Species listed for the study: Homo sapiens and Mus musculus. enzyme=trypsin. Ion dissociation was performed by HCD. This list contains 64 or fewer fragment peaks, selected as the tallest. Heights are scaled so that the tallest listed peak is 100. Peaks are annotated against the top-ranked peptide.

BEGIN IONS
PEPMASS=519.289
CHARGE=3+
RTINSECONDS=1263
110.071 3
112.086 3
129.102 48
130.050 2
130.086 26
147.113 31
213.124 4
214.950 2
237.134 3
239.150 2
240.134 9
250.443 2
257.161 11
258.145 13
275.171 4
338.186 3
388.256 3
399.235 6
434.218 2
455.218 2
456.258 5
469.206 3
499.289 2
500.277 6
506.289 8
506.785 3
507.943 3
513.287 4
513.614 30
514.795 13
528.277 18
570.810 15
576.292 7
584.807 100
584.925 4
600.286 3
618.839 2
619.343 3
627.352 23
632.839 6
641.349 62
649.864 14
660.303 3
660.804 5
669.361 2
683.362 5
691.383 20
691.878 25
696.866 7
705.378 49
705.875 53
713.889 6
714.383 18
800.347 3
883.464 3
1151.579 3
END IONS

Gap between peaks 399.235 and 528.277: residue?
Subtraction gives 129.042, which matches the residue mass of glutamate (E) (129.043).

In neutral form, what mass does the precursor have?
Applying (m/z − 1.00728) × 3 yields 1554.845 Da.

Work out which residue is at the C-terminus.
It is lysine (K).

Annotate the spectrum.
147.113 y(1)+; 275.171 y(2)+; 388.256 y(3)+; 514.795 y(8)++; 399.235 b(3)+; 528.277 b(4)+; 456.258 b(7)++; 584.807 b(9)++; 705.378 b(11)++; 129.102 y(1)-H2O+; 130.086 y(1)-NH3+; 257.161 y(2)-H2O+; 258.145 y(2)-NH3+; 499.289 y(4)-H2O+; 500.277 y(4)-NH3+; 627.352 y(5)-H2O+; 570.810 y(9)-NH3++; 691.383 y(11)-H2O++; 1151.579 b(9)-NH3+; 576.292 b(9)-NH3++; 632.839 b(10)-NH3++; 696.866 b(11)-NH3++; 513.287 prec-H2O+++; 513.614 prec-NH3+++; 112.086 immonium R-NH3; 691.878 y(11)-H2O++ iso1; 705.875 b(11)++ iso1

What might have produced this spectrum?
1. RLEELRNQELQK | 0.99

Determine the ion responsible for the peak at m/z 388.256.
mz=388.256; ion=y(3)+; description=the last 3 residues (LQK), charge 1+

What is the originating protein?
Paraspeckle component 1 (PSPC1, Q8WXF1, Homo sapiens), residues 333 to 344; the same sequence is also encoded elsewhere (other genes: 1).

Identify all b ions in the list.
b3, b4, b7, b9 and b11.

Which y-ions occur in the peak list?
y1, y2, y3 and y8.